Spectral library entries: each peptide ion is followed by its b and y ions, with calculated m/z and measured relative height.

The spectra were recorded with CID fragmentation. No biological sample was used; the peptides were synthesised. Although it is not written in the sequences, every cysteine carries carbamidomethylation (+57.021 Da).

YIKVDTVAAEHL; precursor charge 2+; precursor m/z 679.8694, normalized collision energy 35
269.161	17	y2+
277.155	5	b2+
398.203	5	y3+
405.250	7	b3+
410.234	2	b7++
428.214	1	y8++
445.753	2	b8++
469.241	11	y4+
481.271	2	b9++
504.318	29	b4+
540.278	21	y5+
541.796	68	y10++
545.793	7	b10++
598.338	8	y11++
614.322	100	b11++
619.345	15	b5+
639.346	10	y6+
720.393	5	b6+
740.394	13	y7+
819.461	13	b7+
855.421	49	y8+
890.498	6	b8+
954.489	45	y9+
961.535	4	b9+
1082.584	25	y10+
1090.578	16	b10+

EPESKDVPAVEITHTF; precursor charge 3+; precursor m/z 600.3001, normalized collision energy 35
267.134	11	y2+
309.666	2	y5++
356.145	3	b3+
374.187	10	y6++
404.193	38	y3+
423.721	31	y7++
459.240	2	y8++
477.232	1	b9++
505.241	61	y4+
507.766	63	y9++
526.767	4	b10++
557.301	5	y10++
591.288	5	b11++
618.325	66	y5+
647.830	5	b12++
678.862	2	y12++
698.354	5	b13++
722.378	8	y13++
747.367	89	y6+
766.883	100	b14++
785.368	4	b7+
786.899	4	y14++
817.407	8	b15++
846.436	22	y7+
917.473	10	y8+
953.457	1	b9+
1014.525	5	y9+

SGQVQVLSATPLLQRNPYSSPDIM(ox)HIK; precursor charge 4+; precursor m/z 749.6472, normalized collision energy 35
273.119	6	b3+
329.191	1	y5++
372.188	9	b4+
397.256	1	y3+
435.231	7	y7++
473.231	1	y12+++
478.747	2	y8++
500.246	5	b5+
522.263	1	y9++
525.265	2	y13+++
544.291	2	y4+
567.951	2	y14+++
599.315	13	b6+
643.340	4	y16+++
652.321	9	y11++
657.375	5	y5+
675.691	22	y17+++
709.343	39	y12++
712.399	13	b7+
733.053	22	y19+++
762.063	18	y20+++
772.402	3	y6+
787.393	7	y13++
789.952	10	b15++
799.758	100	y21+++
832.781	37	y22+++
846.973	8	b16++
851.422	10	y14++
869.455	65	y7+
870.468	29	b9+
875.467	56	y23+++
895.500	4	b17++
908.490	48	y24+++
912.797	7	b25+++
950.492	3	b26+++
951.176	6	y25+++
956.487	9	y8+
964.507	2	y16++
970.183	2	y26+++
971.516	7	b10+
977.031	2	b18++
1013.033	45	y17++
1020.547	1	b19++
1043.519	9	y9+
1064.063	9	b20++
1068.568	1	b11+
1099.075	5	y19++
1142.591	9	y20++
1170.103	1	b22++
1199.133	10	y21++
1248.668	3	y22++
1303.635	1	y11+

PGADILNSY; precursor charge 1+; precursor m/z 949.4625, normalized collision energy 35
341.146	100	b4+
383.156	7	y3+
454.230	75	b5+
496.240	5	y4+
567.314	97	b6+
609.324	14	y5+
681.357	49	b7+
724.351	3	y6+
768.389	62	b8+
795.388	3	y7+
852.410	1	y8+

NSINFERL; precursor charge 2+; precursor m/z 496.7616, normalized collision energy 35
202.082	15	b2+
288.203	9	y2+
315.166	38	b3+
339.682	4	y5++
396.224	12	y6++
417.246	19	y3+
429.209	8	b4+
431.214	23	b7++
439.740	10	y7++
564.314	23	y4+
576.278	4	b5+
678.357	100	y5+
705.320	2	b6+
791.441	44	y6+
861.421	5	b7+
878.473	2	y7+

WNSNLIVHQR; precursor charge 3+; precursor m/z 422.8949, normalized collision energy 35
175.119	9	y1+
220.622	12	y3++
270.156	18	y4++
301.130	15	b2+
303.178	9	y2+
326.698	15	y5++
383.240	9	y6++
388.162	3	b3+
440.236	61	y3+
483.778	100	y8++
539.305	42	y4+
540.799	94	y9++
546.783	6	b9++
615.289	6	b5+
652.389	6	y5+

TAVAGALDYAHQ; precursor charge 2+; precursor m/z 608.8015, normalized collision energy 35
173.092	3	b2+
272.160	26	b3+
284.135	11	y2+
343.198	21	b4+
355.172	12	y3+
373.677	1	y6++
400.219	6	b5+
437.706	1	y8++
471.256	27	b6+
473.225	3	y9++
518.236	27	y4+
522.759	76	y10++
535.767	7	b11++
558.278	2	y11++
584.340	28	b7+
633.263	64	y5+
699.367	23	b8+
746.347	66	y6+
817.384	29	y7+
862.430	10	b9+
874.405	100	y8+
933.468	12	b10+
945.442	87	y9+
1044.511	22	y10+
1070.526	8	b11+

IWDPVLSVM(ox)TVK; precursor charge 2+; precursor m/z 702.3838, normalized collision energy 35
300.171	22	b2+
347.229	2	y3+
397.228	2	y7++
415.198	36	b3+
446.762	1	y8++
494.264	4	y4+
495.289	8	y9++
512.250	3	b4+
552.802	24	y10++
593.333	6	y5+
611.319	7	b5+
645.842	7	y11++
680.365	41	y6+
724.403	15	b6+
793.449	16	y7+
811.435	4	b7+
892.517	5	y8+
910.503	3	b8+
989.570	100	y9+
1057.539	2	b9+
1104.597	78	y10+
1158.586	4	b10+
1257.655	5	b11+
1290.676	2	y11+

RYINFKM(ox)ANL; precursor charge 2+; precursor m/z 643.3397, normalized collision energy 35
246.145	6	y2+
317.182	4	y3+
320.172	8	b2+
347.687	5	b5++
411.735	2	b6++
427.215	2	y7++
433.256	43	b3+
464.217	13	y4+
485.252	8	b7++
520.771	39	b8++
547.299	45	b4+
565.289	1	y9++
577.792	39	b9++
592.312	11	y5+
694.367	71	b5+
739.381	7	y6+
822.462	100	b6+
853.424	8	y7+
966.508	2	y8+
969.497	16	b7+
1040.535	10	b8+
1129.571	3	y9+

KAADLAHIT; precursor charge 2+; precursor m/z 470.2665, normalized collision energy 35
200.139	2	b2+
233.150	15	y2+
271.176	1	b3+
354.195	100	b7++
370.208	7	y3+
370.701	3	y7++
386.203	10	b4+
410.737	77	b8++
441.246	6	y4+
499.287	3	b5+
554.330	11	y5+
570.325	11	b6+
669.357	4	y6+
707.383	55	b7+
740.394	15	y7+
811.431	26	y8+
820.468	2	b8+